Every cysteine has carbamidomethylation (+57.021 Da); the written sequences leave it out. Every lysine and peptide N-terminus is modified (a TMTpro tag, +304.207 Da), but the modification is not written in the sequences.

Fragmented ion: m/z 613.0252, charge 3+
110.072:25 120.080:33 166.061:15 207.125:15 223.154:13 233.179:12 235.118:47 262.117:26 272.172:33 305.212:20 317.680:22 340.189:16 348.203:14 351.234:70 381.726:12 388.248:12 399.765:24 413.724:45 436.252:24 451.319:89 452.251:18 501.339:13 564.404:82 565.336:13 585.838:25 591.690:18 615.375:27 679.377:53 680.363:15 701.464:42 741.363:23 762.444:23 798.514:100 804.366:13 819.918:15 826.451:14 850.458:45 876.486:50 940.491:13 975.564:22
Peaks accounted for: y1 +K at 451.319; y2 +I at 564.404; y3 +H at 701.464; y3++ at 351.234; y4 +P at 798.514; y4++ at 399.765; b1 +M(ox) at 452.251; b2 +L at 565.336; b3 +N at 679.377; b4 +F at 826.451; b5 +N at 940.491; b2-CH4SO at 501.339; b4-CH4SO at 762.444; b5-CH4SO at 876.486; b6-CH4SO at 975.564; int PH-CO at 207.125; int PH at 235.118; int NF at 262.117; int PHI at 348.203; imm H at 110.072; imm F at 120.080
Sequence: M(ox)LNFNVPHIK
ID confidence: 0.99
Close rivals: nothing close
Modifications: oxidation on M1; Molecular formula: C72[13C]14H139N17[15N]4O20S; Calculated monoisotopic mass: 1836.0577 Da; Intensity explained: 66%; Bond coverage: 9 of 9; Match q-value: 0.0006; Species: Homo sapiens; Neutral mass: 1836.054 Da

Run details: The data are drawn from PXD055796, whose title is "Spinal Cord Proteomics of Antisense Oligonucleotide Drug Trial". Taxonomy: Homo sapiens. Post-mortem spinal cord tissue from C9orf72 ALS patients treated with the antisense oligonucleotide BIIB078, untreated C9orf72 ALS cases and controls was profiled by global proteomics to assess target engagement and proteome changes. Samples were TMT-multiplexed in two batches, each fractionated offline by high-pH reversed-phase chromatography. Recorded for this sample: run type: fraction series; material: spinal cord tissue; extract: high-pH reversed-phase peptide fraction; fraction: 43. The digesting enzyme was trypsin. These are HCD spectra acquired on Orbitrap Astral.